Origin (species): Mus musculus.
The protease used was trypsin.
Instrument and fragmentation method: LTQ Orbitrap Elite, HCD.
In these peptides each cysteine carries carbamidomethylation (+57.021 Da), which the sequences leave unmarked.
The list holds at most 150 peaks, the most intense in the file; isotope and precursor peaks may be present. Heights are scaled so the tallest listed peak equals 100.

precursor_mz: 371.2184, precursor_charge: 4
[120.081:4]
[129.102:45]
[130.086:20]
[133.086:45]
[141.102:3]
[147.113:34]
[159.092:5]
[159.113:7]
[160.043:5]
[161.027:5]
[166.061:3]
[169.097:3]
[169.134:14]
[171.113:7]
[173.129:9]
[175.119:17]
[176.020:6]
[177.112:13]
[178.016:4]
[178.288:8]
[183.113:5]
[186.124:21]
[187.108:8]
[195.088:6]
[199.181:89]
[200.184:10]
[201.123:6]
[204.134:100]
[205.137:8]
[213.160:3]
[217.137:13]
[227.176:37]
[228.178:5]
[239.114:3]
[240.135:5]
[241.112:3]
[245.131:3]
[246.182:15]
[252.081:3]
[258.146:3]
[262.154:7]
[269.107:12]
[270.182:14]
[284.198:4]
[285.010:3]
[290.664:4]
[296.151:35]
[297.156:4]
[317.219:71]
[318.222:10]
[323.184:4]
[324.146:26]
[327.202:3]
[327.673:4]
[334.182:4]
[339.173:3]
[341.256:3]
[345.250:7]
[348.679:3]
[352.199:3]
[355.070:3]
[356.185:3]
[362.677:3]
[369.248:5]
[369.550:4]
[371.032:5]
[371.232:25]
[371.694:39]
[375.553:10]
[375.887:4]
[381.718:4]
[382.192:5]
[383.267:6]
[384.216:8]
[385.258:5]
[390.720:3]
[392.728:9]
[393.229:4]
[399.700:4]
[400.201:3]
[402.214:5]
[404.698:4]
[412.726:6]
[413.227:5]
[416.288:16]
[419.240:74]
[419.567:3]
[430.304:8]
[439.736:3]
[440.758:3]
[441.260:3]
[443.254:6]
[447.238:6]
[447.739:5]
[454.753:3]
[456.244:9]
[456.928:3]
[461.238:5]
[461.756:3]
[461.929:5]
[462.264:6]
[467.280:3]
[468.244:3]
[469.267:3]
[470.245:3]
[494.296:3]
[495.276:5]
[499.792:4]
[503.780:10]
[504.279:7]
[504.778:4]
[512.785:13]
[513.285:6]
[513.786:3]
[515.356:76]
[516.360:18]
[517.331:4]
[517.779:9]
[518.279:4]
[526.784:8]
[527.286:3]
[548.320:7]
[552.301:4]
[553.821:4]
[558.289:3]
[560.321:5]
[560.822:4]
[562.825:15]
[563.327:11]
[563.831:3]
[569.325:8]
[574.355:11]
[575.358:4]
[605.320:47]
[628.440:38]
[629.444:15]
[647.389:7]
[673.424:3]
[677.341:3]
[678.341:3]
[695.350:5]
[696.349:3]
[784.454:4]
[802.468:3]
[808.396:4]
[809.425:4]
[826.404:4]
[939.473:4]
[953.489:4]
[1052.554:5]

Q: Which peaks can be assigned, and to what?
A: 147.113 = y1 +K, 204.134 = y2 +G, 317.219 = y3 +I, 159.113 = y3^2, 430.304 = y4 +I, 517.331 = y5 +S, 574.355 = y6 +G, 673.424 = y7 +V, 802.468 = y8 +E, 494.296 = y10^2 +GK, 562.825 = y11^2 +H, 375.553 = y11^3, 456.928 = y13^3 +LM, 227.176 = b2 +LL, 495.276 = b4 +MH, 552.301 = b5 +G, 454.753 = b8^2 +KEV, 1052.554 = b10 +GS, 526.784 = b10^2, 129.102 = y1-H2O, 130.086 = y1-NH3, 186.124 = y2-H2O, 187.108 = y2-NH3, 784.454 = y8-H2O, 392.728 = y8-H2O^2, 553.821 = y11-H2O^2, 517.779 = b10-H2O^2, 199.181 = a2, 467.280 = a4, 171.113 = int IG, 173.129 = int SI-CO, 183.113 = int SI-H2O, 195.088 = int HG, 201.123 = int SI, 217.137 = int LM-CO, 240.135 = int KE-H2O, 241.112 = int MH-CO, 245.131 = int LM, 258.146 = int KE, 269.107 = int MH, 284.198 = int IIG, 323.184 = int HGK, 371.232 = int GSII, 382.192 = int LMH, 200.184 = a2 iso1, 205.137 = y2 iso1, 228.178 = b2 iso1, 318.222 = y3 iso1, 375.887 = y11^3 iso1, 393.229 = y8-H2O^2 iso1, 518.279 = b10-H2O^2 iso1, 527.286 = b10^2 iso1, 563.327 = y11^2 iso1, 563.831 = y11^2 iso2, 575.358 = y6 iso1

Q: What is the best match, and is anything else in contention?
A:
* LLMHGKEVGSIIGK - high, 99%

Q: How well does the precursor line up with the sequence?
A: Calculated m/z: 371.2182; error: +0.6 ppm.

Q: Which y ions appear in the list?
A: y1, y2, y3, y4, y5, y6, y7, y8, y10, y11 and y13.

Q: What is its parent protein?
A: Poly(rC)-binding protein 1 (Pcbp1, P60335), residues 18 to 31 (shared; other genes: 2).